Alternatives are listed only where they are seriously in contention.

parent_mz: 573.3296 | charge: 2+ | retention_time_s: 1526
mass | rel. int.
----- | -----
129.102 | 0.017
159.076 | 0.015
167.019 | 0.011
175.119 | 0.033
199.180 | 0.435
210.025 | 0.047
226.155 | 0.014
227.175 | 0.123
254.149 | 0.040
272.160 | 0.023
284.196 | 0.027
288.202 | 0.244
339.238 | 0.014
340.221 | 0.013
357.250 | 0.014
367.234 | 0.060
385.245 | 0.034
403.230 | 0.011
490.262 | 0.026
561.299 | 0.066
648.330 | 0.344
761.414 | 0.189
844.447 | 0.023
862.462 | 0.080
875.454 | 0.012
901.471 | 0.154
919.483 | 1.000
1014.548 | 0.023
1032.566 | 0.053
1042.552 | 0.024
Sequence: LIGTISASDLR (confidence 0.99)
Mods: none; Elemental formula: C49H88N14O17; Calculated monoisotopic mass: 1144.6452 Da; Share of listed intensity explained: 95%; Source protein: CBS domain containing protein (ACA1_215750, L8GR40); Neutral mass: 1144.645 Da; Order not shown by the fragments: none
Peak annotations: 175.119 -> y1 | 288.202 -> y2 | 403.230 -> y3 | 490.262 -> y4 | 561.299 -> y5 | 648.330 -> y6 | 761.414 -> y7 | 862.462 -> y8 | 919.483 -> y9 | 1032.566 -> y10 | 227.175 -> b2 | 284.196 -> b3 | 385.245 -> b4 | 844.447 -> y8-H2O | 901.471 -> y9-H2O | 1014.548 -> y10-H2O | 367.234 -> b4-H2O | 199.180 -> a2 | 357.250 -> a4 | 159.076 -> int. GT | 254.149 -> int. IGT-H2O | 272.160 -> int. IGT

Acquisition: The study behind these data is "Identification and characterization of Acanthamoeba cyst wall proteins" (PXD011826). Species: Acanthamoeba castellanii str. Neff. Sample conditions: strain: Neff; material: purified mature cyst walls. Digestion protease: trypsin.